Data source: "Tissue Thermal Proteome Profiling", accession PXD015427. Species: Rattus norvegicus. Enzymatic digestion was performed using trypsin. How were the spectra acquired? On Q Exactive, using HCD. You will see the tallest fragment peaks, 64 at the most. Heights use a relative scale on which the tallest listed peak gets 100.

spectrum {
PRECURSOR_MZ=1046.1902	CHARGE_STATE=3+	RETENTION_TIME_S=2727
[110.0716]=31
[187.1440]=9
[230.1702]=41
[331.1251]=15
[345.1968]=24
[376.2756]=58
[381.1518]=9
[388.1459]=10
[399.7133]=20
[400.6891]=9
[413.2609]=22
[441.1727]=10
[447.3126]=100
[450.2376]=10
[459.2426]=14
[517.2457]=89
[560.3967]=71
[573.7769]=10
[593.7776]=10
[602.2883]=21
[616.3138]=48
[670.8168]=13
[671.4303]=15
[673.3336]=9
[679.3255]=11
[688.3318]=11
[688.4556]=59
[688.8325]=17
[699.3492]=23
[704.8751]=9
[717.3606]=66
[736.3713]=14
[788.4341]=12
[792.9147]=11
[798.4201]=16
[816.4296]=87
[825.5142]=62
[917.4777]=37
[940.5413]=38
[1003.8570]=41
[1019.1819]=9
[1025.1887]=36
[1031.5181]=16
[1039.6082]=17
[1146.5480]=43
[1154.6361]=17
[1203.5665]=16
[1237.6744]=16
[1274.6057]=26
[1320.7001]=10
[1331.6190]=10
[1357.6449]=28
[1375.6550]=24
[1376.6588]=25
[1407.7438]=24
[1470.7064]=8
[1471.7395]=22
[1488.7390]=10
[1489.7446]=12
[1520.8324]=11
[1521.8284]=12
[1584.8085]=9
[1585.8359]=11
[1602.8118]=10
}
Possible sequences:
- (tmt)-DGDVTVTNDGATILSM(ox)M(ox)DVDHQIAK(tmt), 99%
Mods: a TMT 6/10/11-plex tag on the N-terminus, oxidation on M16, oxidation on M17 and a TMT 6/10/11-plex tag on K25 | Theoretical neutral mass: 3135.5470 Da | Mass error: +0.6 ppm | Matched intensity: 76% | Bond coverage: 20 of 24 | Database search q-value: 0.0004 | Protein match: T-complex protein 1 subunit epsilon (Cct5, Q68FQ0) | Taxon: Rattus norvegicus | Order not fixed by the main ion series: G2-D3, L14-M17
Assigned peaks:
- H immonium, 110.0716
- cleaved tag, 230.1702
- internal TND, 331.1251
- b1, 345.1968
- y1, 376.2756
- internal DHQ, 381.1518
- internal TNDG, 388.1459
- y5++, 413.2609
- y2, 447.3126
- b3, 517.2457
- y3, 560.3967
- b4, 616.3138
- y4-NH3, 671.4303
- y4, 688.4556
- b5-H2O, 699.3492
- b5, 717.3606
- a6, 788.4341
- b6-H2O, 798.4201
- b6, 816.4296
- y5, 825.5142
- b7, 917.4777
- y6, 940.5413
- b8, 1031.5181
- y7, 1039.6082
- b9, 1146.5480
- y8, 1154.6361
- b10, 1203.5665
- y9-CH4SO, 1237.6744
- b11, 1274.6057
- b12-H2O, 1357.6449
- b12, 1375.6550
- b12 isotope, 1376.6588
- y11-CH4SO, 1471.7395
- b13, 1488.7390
- b13 isotope, 1489.7446
- b14-NH3, 1584.8085